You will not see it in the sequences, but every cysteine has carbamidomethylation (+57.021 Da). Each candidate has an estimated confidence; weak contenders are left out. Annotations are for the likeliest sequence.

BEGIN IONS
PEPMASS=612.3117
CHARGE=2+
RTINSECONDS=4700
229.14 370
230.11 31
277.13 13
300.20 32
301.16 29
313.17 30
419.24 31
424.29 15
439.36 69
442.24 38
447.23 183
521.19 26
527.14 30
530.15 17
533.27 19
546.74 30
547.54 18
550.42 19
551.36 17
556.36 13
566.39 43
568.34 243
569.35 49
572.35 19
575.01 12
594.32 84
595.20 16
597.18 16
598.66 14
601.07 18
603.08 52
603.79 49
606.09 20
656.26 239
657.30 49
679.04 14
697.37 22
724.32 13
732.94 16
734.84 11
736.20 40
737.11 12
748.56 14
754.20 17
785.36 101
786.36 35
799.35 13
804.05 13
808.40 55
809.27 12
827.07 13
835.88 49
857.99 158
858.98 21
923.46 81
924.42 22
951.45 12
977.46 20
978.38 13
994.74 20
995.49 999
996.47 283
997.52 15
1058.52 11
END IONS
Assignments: 229.14 (y2+) | 439.36 (y4+) | 568.34 (y5+) | 697.37 (y6+) | 923.46 (y8+) | 230.11 (b2+) | 301.16 (b3+) | 527.14 (b5+) | 656.26 (b6+) | 785.36 (b7+) | 995.49 (b9+) | 808.40 (y7-H2O+) | 569.35 (y5+ 13C) | 657.30 (b6+ 13C) | 786.36 (b7+ 13C) | 809.27 (y7-H2O+ 13C) | 924.42 (y8+ 13C) | 996.47 (b9+ 13C)
ID: TQAPEEEPIPL
Posterior probability: 99%
Modified residues: none
Calculated mass: 1222.6081 Da
Precursor mass error: +0.6 ppm
Explained intensity: 67%
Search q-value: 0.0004
From protein: Dipeptidase 1 (DPEP1, P16444)
Residues the ladder does not order: T1-Q2, P4-E5, P8-I9, P10-L11

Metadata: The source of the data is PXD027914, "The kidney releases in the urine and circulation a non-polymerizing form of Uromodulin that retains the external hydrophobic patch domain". Origin (species): Homo sapiens. Experimental condition: method: Orbitrap Fusion Lumos, chymotrypsin digest, CID. The protein sample was treated with chymotrypsin for digestion. Fragmentation was done with CID. MS2 resolution: low (0.5 m/z tolerance).